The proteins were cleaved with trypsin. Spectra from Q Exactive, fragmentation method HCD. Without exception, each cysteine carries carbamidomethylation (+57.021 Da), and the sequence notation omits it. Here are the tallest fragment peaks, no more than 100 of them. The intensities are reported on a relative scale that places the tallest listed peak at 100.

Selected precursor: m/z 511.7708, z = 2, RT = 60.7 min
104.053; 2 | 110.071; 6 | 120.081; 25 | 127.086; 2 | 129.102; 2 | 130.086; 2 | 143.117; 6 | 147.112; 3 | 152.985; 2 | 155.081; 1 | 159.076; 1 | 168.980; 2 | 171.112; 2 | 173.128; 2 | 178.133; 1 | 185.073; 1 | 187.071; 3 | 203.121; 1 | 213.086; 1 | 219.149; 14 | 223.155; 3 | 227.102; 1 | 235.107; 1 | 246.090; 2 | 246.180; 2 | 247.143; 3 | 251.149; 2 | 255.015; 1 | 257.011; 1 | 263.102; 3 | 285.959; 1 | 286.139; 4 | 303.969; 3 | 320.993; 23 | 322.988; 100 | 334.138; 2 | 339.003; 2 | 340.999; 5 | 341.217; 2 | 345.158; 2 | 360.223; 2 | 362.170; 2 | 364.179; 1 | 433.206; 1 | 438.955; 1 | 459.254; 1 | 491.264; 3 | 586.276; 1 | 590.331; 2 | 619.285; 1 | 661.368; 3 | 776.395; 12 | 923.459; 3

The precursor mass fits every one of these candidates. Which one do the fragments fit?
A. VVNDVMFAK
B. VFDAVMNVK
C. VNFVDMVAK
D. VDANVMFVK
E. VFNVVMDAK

B, that is, VFDAVMNVK.

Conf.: high
Fragment annotation: imm(M) 104.053; imm(F) 120.081; y1-H2O 129.102; y1-NH3 130.086; y1 147.112; a2 219.149; y2 246.180; b2 247.143; DAV internal 286.139; FDA internal 334.138; VMN internal 345.158; y3 360.223; b3 362.170; b4 433.206; y4 491.264; y5 590.331; y6 661.368; y7 776.395; y8 923.459